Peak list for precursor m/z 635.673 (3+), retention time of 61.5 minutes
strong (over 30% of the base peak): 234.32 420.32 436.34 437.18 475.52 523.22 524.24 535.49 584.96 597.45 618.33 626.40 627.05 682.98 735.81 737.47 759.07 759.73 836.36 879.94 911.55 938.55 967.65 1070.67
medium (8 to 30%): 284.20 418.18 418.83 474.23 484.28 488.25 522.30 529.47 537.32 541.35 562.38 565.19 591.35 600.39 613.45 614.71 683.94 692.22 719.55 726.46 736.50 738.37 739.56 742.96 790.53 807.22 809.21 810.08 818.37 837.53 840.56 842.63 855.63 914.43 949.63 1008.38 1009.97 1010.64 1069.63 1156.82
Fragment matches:
y(2) +SK: 234.32
y(4) +SD: 436.34
y(5) +S: 523.22
y(7) +TI: 737.47
y(8) +V: 836.36
y(8) 2+: 418.83
y(9) +M: 967.65
y(9) 2+: 484.28
b(9): 938.55
b(10) +M: 1069.63
b(10) 2+: 535.49
b(11) 2+ +V: 584.96
b(13) 2+ +TI: 692.22
b(14) 2+ +S: 735.81
b(17) 2+ +SDS: 879.94
y(4)-H2O: 418.18
b(12)-H2O 2+: 626.40
b(13)-H2O 2+: 682.98
b(14)-H2O 2+: 726.46
y(7) iso1: 738.37
y(8) iso1: 837.53
Sequences that fit:
1. VPVFALDPVMVTISSDSK (confidence 90%)
Formula: C86H141N19O27S
Source protein: Leucine-binding protein domain-containing protein (ACA1_109120, L8GCL7)
Residues: 303-320
Organism: Acanthamoeba castellanii
Neutral mass: 1903.997 Da

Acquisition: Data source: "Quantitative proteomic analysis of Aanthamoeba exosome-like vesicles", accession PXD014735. The origin of the sample is Acanthamoeba castellanii. EVs isolated from cell-free PYG culture medium by centrifugation and exosome isolation reagent; 10 µg protein reduced, alkylated, trypsin digested in solution, desalted; nanoLC-LTQ-Orbitrap, CID, label-free. The sample: strain: ATCC 30010; material: extracellular vesicles from culture supernatant; medium: PYG medium (proteose peptone yeast extract glucose); extract: exosome-like vesicle protein, trypsin digest, desalted. The sample was digested using trypsin. Instrument = LTQ Orbitrap; fragmentation = CID. Fragment m/z values are accurate only to about 0.5.